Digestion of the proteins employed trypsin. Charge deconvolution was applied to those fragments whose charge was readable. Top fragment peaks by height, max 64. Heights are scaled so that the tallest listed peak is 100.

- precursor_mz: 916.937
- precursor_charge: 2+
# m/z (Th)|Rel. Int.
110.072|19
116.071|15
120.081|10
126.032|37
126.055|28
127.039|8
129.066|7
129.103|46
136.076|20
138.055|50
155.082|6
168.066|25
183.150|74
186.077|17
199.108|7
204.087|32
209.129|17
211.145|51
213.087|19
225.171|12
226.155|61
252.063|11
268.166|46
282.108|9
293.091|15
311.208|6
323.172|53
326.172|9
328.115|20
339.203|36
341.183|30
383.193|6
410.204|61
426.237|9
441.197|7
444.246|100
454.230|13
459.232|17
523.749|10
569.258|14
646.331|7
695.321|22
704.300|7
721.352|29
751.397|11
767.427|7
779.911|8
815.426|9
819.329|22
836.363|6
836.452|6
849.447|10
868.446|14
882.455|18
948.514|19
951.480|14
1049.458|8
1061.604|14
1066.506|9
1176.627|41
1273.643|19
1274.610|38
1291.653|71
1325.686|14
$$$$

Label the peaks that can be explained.
444.246 is y5, 1325.686 is y13, 226.155 is b2 +KP, 341.183 is b3 +D, 704.300 is b6 +S[Phospho]PV, 819.329 is b7 +D, 523.749 is b9^2 +KV, 1274.610 is b11 +ID, 695.321 is b12^2 +D, 426.237 is y5-H2O, 868.446 is y9-H2O, 209.129 is b2-NH3, 323.172 is b3-H2O, 410.204 is b4-H3PO4, 721.352 is b7-H3PO4, 849.447 is b8-H3PO4, 948.514 is b9-H3PO4, 1061.604 is b10-H3PO4, 1176.627 is b11-H3PO4, 1291.653 is b12-H3PO4, 646.331 is b12-H3PO4^2, 751.397 is b14-H3PO4^2, 779.911 is b15-H3PO4^2, 815.426 is b16-H3PO4^2, 129.066 is int(GA), 183.150 is int(PL-CO), 211.145 is int(PL), 213.087 is int(PD), 268.166 is int(PLG), 326.172 is int(DPL), 328.115 is int(DDP), 339.203 is int(PLGA), 383.193 is int(DPLG), 441.197 is int(IDDP)

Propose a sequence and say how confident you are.
#1 KPDS[Phospho]PVDKVIDDPLGAS | near certain

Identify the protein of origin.
F-actin-uncapping protein LRRC16A-like (A0A913XXH1), residues 1614 to 1630 (shared; other genes: 4).